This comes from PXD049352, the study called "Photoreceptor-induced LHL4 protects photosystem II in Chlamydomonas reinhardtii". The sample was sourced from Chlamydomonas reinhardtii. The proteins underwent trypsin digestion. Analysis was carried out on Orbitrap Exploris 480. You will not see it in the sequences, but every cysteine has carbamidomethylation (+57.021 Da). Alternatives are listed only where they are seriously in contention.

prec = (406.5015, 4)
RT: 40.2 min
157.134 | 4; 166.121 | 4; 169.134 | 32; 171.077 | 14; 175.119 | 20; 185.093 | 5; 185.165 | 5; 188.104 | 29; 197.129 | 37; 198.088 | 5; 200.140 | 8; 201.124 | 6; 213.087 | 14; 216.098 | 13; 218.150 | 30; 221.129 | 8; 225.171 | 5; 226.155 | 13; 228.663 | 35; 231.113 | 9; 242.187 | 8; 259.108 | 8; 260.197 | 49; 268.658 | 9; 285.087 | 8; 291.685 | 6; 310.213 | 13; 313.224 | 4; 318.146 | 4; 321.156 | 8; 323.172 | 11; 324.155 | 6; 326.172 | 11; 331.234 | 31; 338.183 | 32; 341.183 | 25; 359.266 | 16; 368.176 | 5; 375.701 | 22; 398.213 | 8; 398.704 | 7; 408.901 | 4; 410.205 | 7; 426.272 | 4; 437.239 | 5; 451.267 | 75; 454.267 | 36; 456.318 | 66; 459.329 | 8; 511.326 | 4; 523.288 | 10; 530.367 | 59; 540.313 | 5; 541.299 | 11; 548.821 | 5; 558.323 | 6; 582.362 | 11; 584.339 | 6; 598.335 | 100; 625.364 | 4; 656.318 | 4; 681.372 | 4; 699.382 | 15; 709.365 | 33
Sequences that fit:
1. KPDLSDPVLKAKLAK: firm
Calculated mass: 1621.9767 Da
Precursor mass error: +0.1 ppm
Intensity explained: 28%
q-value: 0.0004
Organism: Chlamydomonas reinhardtii
Order not shown by the fragments: K1-P2, D6-K10, A14-K15
Matched peaks: {"y2": 218.150, "y3": 331.234, "y3++": 166.121, "y4": 459.329, "y5": 530.367, "b2": 226.155, "b3": 341.183, "b4": 454.267, "b5": 541.299, "y2-H2O": 200.140, "y2-NH3": 201.124, "y3-H2O": 313.224, "b3-H2O": 323.172, "b3-NH3": 324.155, "b4-NH3": 437.239, "b5-H2O": 523.288, "a4": 426.272, "internal-PVL": 310.213, "internal-PDL": 326.172}